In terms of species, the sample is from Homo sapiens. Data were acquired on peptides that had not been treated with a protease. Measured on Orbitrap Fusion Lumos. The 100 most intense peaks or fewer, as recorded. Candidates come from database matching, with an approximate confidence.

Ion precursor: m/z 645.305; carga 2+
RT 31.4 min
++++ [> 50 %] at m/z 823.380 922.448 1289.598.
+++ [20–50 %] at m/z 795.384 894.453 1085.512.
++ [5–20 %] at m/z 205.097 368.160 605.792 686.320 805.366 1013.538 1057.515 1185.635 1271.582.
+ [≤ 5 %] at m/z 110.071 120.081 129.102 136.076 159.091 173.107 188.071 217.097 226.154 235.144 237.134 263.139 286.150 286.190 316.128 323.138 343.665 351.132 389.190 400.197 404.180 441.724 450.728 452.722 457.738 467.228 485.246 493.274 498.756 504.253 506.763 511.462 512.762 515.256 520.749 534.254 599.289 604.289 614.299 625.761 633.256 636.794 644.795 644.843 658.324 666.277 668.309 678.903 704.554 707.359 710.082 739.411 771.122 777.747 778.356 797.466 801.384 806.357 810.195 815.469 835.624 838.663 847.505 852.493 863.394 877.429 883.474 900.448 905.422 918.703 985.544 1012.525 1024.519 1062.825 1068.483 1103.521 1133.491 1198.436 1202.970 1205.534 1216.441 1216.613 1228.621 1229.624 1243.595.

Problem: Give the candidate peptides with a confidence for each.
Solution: REAQNSHVYW
Match probability: 99%
Runners-up: nothing close

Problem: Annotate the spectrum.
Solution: 205.097 = y1; 368.160 = y2; 467.228 = y3; 604.289 = y4; 805.366 = y6; 1133.491 = y9; 286.150 = b2; 485.246 = b4; 599.289 = b5; 686.320 = b6; 343.665 = b6^2; 823.380 = b7; 922.448 = b8; 1085.512 = b9; 668.309 = b6-H2O; 806.357 = b7-NH3; 905.422 = b8-NH3; 452.722 = b8-H2O^2; 1068.483 = b9-NH3; 534.254 = b9-H2O^2; 658.324 = a6; 795.384 = a7; 894.453 = a8; 1057.515 = a9; 636.794 = precursor-NH3^2; 1289.598 = precursor; 235.144 = internal VY-CO; 237.134 = internal HV; 263.139 = internal VY; 400.197 = internal HVY; 110.071 = immonium H; 136.076 = immonium Y; 159.091 = immonium W

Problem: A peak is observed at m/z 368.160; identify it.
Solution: For m/z 368.160, the assignment is y2: the last 2 residues (YW), charge 1+.

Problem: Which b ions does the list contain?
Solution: b2, b4, b5, b6, b7, b8 and b9.

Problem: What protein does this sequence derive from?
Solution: Polymerase delta-interacting protein 2 (POLDIP2, Q9Y2S7), residues 253 to 262.